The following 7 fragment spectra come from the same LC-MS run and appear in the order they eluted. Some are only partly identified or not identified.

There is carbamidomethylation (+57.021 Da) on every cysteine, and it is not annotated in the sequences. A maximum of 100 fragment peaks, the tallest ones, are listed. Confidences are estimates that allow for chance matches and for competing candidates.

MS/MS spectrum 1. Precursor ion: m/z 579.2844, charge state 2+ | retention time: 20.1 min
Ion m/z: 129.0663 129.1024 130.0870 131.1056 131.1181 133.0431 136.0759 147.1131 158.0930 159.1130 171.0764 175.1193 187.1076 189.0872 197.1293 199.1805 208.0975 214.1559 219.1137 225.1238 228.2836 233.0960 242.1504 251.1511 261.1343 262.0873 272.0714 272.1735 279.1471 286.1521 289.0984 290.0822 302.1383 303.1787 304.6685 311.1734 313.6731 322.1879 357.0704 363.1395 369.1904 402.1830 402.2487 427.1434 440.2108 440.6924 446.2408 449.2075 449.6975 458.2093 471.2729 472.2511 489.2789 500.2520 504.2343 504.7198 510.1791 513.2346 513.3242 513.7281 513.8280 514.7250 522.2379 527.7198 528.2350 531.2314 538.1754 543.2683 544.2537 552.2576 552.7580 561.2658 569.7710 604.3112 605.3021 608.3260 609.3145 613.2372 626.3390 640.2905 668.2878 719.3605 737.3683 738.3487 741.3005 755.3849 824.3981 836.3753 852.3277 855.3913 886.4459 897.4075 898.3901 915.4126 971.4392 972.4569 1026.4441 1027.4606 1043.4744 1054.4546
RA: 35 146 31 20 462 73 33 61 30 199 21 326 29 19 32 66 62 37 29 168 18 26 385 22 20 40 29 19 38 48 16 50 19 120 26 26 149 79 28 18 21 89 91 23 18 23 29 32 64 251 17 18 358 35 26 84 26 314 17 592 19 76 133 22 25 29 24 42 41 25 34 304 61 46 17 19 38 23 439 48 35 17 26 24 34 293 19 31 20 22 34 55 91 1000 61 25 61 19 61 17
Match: LQCEHSVQR with an M+1 precursor, 99%
What each peak is: 133.0431 (C(cam) immonium), 158.0930 (y1-NH3), 159.1130 (int(SV-CO)), 175.1193 (y1), 187.1076 (int(SV)), 214.1559 (a2), 225.1238 (b2-NH3), 242.1504 (b2), 262.0873 (int(CE-CO)), 272.0714 (int(CE-H2O)), 286.1521 (y2-NH3), 289.0984 (int(QC)), 290.0822 (int(CE)), 303.1787 (y2), 304.6685 (y5-H2O^2), 313.6731 (y5^2), 369.1904 (y6-H2O^2), 402.1830 (b3), 402.2487 (y3), 427.1434 (int(CEH)), 449.2075 (y7-H2O^2), 449.6975 (y7-NH3^2), 458.2093 (y7^2), 471.2729 (y4-H2O), 472.2511 (y4-NH3), 489.2789 (y4), 513.2346 (y8-H2O^2), 513.7281 (y8-NH3^2), 522.2379 (y8^2), 531.2314 (b4), 569.7710 (precursor-H2O^2), 608.3260 (y5-H2O), 609.3145 (y5-NH3), 626.3390 (y5), 640.2905 (a5), 668.2878 (b5), 737.3683 (y6-H2O), 738.3487 (y6-NH3), 755.3849 (y6), 836.3753 (b7-H2O), 897.4075 (y7-H2O), 898.3901 (y7-NH3), 915.4126 (y7), 1026.4441 (y8-NH3), 1043.4744 (y8)

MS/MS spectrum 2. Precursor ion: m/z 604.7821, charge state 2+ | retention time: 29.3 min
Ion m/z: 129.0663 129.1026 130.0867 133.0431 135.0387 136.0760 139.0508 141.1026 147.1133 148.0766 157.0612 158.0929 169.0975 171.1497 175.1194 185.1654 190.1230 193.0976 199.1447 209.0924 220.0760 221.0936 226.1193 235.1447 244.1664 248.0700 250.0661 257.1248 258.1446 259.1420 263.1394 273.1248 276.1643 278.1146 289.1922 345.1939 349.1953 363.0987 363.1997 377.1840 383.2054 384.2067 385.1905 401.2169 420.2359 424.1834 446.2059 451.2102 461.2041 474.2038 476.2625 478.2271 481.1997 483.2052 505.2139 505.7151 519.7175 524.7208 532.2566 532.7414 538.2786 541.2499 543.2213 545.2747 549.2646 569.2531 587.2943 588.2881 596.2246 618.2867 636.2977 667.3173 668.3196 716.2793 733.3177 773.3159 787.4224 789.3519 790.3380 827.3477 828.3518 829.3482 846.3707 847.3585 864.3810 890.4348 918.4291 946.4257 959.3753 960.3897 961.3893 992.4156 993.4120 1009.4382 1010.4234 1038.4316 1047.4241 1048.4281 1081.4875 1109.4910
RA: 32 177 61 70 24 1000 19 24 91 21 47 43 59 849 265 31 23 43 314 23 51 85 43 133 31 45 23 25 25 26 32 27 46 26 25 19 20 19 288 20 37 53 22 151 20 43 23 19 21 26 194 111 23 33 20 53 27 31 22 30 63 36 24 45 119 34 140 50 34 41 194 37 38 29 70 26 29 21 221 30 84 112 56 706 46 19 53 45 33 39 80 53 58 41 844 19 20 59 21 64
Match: VVYGGN(-17.03)SADSTR, 75%; or other, 25%
What each peak is: 136.0760 (Y immonium), 158.0929 (y1-NH3), 171.1497 (a2), 175.1194 (y1), 193.0976 (int(YG-CO)), 199.1447 (b2), 221.0936 (int(YG)), 235.1447 (int(VY-CO)), 259.1420 (y2-NH3), 263.1394 (int(VY)), 276.1643 (y2), 278.1146 (int(YGG)), 345.1939 (y3-H2O), 363.1997 (y3), 377.1840 (int(VYGG)), 401.2169 (b4-H2O), 424.1834 (y9^2), 461.2041 (y4-NH3), 478.2271 (y4), 505.7151 (y10^2), 549.2646 (y5), 618.2867 (y6-H2O), 636.2977 (y6), 716.2793 (y7-NH3), 733.3177 (y7), 773.3159 (y8-NH3), 790.3380 (y8), 828.3518 (b9-H2O), 829.3482 (b9-NH3), 846.3707 (b9), 847.3585 (y9), 992.4156 (y10-H2O), 993.4120 (y10-H2O 13C), 1010.4234 (y10), 1109.4910 (y11)

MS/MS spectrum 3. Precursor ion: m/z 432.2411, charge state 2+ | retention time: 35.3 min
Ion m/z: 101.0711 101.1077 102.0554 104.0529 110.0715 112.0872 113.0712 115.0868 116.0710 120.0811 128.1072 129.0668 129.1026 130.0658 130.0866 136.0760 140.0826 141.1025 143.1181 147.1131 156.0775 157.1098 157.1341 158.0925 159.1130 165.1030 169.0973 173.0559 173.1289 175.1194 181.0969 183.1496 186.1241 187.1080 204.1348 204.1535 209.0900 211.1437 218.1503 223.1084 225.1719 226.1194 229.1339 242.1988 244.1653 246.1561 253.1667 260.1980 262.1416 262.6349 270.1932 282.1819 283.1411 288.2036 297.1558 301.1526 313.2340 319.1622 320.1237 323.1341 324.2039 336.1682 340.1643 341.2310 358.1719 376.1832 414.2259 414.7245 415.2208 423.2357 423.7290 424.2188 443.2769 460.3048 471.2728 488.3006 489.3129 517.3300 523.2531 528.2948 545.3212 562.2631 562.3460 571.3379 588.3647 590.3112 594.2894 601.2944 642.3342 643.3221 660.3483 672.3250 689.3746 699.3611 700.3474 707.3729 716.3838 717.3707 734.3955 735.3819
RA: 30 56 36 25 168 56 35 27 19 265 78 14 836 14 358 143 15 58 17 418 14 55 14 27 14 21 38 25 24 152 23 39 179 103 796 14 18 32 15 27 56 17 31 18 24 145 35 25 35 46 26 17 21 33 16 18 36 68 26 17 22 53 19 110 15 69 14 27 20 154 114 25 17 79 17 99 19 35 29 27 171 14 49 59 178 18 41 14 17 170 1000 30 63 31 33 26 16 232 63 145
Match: RLAFGDGK, 99%
What each peak is: 101.1077 (K immonium), 112.0872 (R-NH3 immonium), 120.0811 (F immonium), 129.1026 (y1-H2O), 130.0866 (y1-NH3), 147.1131 (y1), 173.0559 (int(GD)), 186.1241 (y2-H2O), 187.1080 (y2-NH3), 204.1348 (y2), 242.1988 (a2), 253.1667 (b2-NH3), 270.1932 (b2), 301.1526 (y3-H2O), 313.2340 (a3), 319.1622 (y3), 320.1237 (int(FGD)), 324.2039 (b3-NH3), 341.2310 (b3), 358.1719 (y4-H2O), 376.1832 (y4), 423.2357 (precursor-H2O^2), 423.7290 (precursor-NH3^2), 460.3048 (a4), 471.2728 (b4-NH3), 488.3006 (b4), 517.3300 (a5), 523.2531 (y5), 528.2948 (b5-NH3), 545.3212 (b5), 594.2894 (y6), 642.3342 (b6-H2O), 643.3221 (b6-NH3), 660.3483 (b6), 689.3746 (a7), 699.3611 (b7-H2O), 700.3474 (b7-NH3), 707.3729 (y7), 717.3707 (b7)

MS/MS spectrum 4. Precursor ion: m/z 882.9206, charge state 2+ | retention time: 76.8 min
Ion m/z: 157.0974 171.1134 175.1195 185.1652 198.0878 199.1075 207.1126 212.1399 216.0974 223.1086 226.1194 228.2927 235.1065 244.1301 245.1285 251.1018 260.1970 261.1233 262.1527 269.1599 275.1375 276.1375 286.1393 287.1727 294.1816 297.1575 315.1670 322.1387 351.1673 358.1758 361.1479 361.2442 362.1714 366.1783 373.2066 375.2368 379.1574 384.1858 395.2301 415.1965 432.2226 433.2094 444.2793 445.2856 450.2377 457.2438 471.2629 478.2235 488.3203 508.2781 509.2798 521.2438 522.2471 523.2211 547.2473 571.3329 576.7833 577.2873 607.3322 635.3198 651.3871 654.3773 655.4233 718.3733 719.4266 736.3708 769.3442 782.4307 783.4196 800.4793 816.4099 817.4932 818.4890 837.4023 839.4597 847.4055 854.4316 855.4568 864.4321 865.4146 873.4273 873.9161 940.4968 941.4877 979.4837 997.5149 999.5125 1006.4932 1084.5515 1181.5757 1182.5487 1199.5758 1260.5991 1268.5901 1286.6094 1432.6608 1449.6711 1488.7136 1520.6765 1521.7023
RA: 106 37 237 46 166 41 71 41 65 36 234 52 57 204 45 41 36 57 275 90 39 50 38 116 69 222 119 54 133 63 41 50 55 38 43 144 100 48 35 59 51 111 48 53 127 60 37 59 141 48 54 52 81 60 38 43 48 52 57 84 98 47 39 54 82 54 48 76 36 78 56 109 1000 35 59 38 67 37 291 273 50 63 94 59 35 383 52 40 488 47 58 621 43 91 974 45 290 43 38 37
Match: VGSAYSN(+0.98)SGGTMYIISR with an M+1 precursor, 90%
What each peak is: 157.0974 (b2), 175.1195 (y1), 198.0878 (int(GSA-H2O)), 207.1126 (int(AY-CO)), 216.0974 (int(GSA)), 223.1086 (int(YS-CO)), 226.1194 (b3-H2O), 235.1065 (int(AY)), 244.1301 (b3), 245.1285 (y2-NH3), 251.1018 (int(YS)), 262.1527 (y2), 287.1727 (a4), 297.1575 (b4-H2O), 315.1670 (b4), 322.1387 (int(SAY)), 375.2368 (y3), 488.3203 (y4), 547.2473 (b6-H2O), 651.3871 (y5), 782.4307 (y6), 873.9161 (precursor-NH3^2), 940.4968 (y8), 997.5149 (y9), 1084.5515 (y10), 1181.5757 (y11-H2O), 1182.5487 (y11-NH3), 1199.5758 (y11), 1268.5901 (y12-H2O), 1286.6094 (y12), 1432.6608 (y13-NH3), 1449.6711 (y13)

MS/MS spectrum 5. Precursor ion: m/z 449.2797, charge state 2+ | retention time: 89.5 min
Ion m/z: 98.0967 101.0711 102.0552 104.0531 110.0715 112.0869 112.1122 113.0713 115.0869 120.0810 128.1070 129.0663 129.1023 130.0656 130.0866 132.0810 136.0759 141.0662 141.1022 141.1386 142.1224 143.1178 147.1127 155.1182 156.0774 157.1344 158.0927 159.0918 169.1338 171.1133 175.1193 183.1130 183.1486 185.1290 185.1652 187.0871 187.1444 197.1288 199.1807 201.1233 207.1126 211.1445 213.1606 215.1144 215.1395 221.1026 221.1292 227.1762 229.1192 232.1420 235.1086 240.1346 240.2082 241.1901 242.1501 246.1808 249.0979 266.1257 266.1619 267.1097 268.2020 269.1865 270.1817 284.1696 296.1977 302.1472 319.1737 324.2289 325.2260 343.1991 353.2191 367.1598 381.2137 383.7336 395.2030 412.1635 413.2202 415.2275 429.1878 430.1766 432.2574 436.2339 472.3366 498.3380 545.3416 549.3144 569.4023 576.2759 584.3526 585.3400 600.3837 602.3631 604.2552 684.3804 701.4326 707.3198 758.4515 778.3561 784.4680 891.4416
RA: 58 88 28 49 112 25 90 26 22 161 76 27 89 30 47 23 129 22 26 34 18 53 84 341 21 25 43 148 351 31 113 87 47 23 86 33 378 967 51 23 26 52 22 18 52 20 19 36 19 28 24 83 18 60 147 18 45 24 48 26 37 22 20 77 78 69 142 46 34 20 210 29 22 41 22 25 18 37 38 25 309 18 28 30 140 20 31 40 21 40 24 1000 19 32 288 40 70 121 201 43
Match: (+26.02)-LGVGLLSGR, 90%
What each peak is: 112.0869 (R-NH3 immonium), 112.1122 (a1), 143.1178 (int(GL-CO)), 158.0927 (y1-NH3), 169.1338 (a2), 171.1133 (int(GL)), 175.1193 (y1), 183.1130 (int(LS-H2O)), 197.1288 (b2), 199.1807 (int(LL-CO)), 201.1233 (int(LS)), 215.1144 (y2-NH3), 227.1762 (int(LL)), 232.1420 (y2), 268.2020 (a3), 270.1817 (int(VGL)), 296.1977 (b3), 302.1472 (y3-NH3), 319.1737 (y3), 325.2260 (a4), 353.2191 (b4), 415.2275 (y4-NH3), 432.2574 (y4), 545.3416 (y5), 584.3526 (y6-H2O), 585.3400 (y6-NH3), 602.3631 (y6), 701.4326 (y7), 758.4515 (y8)

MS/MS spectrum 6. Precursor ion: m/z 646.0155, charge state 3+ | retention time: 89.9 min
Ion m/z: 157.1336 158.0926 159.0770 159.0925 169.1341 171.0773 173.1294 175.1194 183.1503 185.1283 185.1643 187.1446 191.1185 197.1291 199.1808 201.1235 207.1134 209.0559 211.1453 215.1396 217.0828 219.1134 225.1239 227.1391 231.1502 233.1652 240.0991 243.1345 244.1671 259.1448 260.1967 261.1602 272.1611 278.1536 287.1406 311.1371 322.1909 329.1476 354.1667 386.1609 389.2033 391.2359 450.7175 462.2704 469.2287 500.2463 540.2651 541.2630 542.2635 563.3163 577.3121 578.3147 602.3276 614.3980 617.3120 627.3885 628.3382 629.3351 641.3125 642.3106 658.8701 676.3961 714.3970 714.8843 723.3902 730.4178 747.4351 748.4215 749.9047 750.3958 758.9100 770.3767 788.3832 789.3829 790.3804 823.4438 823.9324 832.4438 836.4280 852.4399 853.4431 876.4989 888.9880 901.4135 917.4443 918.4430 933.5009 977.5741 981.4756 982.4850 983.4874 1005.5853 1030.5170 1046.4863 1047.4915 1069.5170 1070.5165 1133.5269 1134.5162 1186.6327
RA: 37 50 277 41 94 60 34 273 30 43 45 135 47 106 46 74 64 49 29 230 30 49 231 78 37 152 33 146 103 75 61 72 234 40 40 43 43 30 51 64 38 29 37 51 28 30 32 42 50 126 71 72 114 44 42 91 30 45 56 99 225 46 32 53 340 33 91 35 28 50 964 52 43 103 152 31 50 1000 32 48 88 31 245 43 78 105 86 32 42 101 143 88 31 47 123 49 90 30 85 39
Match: SALFAEINRGEAITSSLR with an M+1 precursor, 99%
What each peak is: 157.1336 (int(AL-CO)), 158.0926 (y1-NH3), 159.0770 (b2), 173.1294 (int(SL-CO)), 175.1194 (y1), 185.1283 (int(AL)), 187.1446 (int(IT-CO)), 191.1185 (int(FA-CO)), 197.1291 (int(IT-H2O)), 201.1235 (int(SL)), 215.1396 (int(IT)), 219.1134 (int(FA)), 225.1239 (int(EI-H2O)), 233.1652 (int(LF-CO)), 243.1345 (int(EI)), 244.1671 (a3), 261.1602 (int(LF)), 272.1611 (b3), 389.2033 (int(ITSS)), 462.2704 (y4), 563.3163 (y5), 602.3276 (y11^2), 658.8701 (y12^2), 676.3961 (y6), 714.8843 (y13-NH3^2), 723.3902 (y13^2), 730.4178 (y7-NH3), 747.4351 (y7), 749.9047 (y14-H2O^2), 750.3958 (y14-NH3^2), 758.9100 (y14^2), 823.4438 (y15-H2O^2), 823.9324 (y15-NH3^2), 832.4438 (y15^2), 888.9880 (y16^2), 933.5009 (y9)

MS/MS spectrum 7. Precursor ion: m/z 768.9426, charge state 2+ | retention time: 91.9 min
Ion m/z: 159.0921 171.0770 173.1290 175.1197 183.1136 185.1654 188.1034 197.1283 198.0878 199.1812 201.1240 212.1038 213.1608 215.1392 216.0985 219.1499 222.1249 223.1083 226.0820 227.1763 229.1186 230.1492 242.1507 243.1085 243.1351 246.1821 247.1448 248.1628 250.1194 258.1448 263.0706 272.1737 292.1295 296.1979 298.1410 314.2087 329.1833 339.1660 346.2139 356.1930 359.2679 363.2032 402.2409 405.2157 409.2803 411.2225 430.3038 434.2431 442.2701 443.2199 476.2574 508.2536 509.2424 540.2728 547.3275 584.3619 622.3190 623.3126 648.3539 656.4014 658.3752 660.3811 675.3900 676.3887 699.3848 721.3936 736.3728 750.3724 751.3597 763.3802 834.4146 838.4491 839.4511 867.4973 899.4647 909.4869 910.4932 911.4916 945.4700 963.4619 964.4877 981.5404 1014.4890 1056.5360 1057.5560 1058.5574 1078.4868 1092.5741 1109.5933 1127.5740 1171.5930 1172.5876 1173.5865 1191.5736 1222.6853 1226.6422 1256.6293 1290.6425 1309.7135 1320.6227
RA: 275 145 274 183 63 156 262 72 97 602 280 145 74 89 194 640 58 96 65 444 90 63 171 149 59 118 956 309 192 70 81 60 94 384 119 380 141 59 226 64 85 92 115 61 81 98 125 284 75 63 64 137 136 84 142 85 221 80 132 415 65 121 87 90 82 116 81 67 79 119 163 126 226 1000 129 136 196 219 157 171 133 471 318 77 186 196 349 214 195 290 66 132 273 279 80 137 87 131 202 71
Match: LLSLQNPNPEALVK with an M+1 precursor, 99%
What each peak is: 199.1812 (a2), 227.1763 (b2), 246.1821 (y2), 296.1979 (b3-H2O), 298.1410 (int(PEA)), 314.2087 (b3), 329.1833 (int(SLQ)), 356.1930 (int(LQN)), 359.2679 (y3), 409.2803 (b4-H2O), 411.2225 (int(PEAL)), 430.3038 (y4), 442.2701 (int(LSLQ)), 622.3190 (int(PNPEAL)), 656.4014 (y6), 867.4973 (y8), 981.5404 (y9), 1092.5741 (y10-NH3), 1109.5933 (y10), 1222.6853 (y11), 1309.7135 (y12)

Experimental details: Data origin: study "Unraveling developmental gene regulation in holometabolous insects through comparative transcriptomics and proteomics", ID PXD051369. Sample source (organism): Bombyx mori. Sample conditions: material: whole animal; time: pupa, day 3 post-pupation; stage: pupa. The peptides result from digestion with trypsin. Spectra were recorded on Orbitrap Exploris 480 using HCD fragmentation.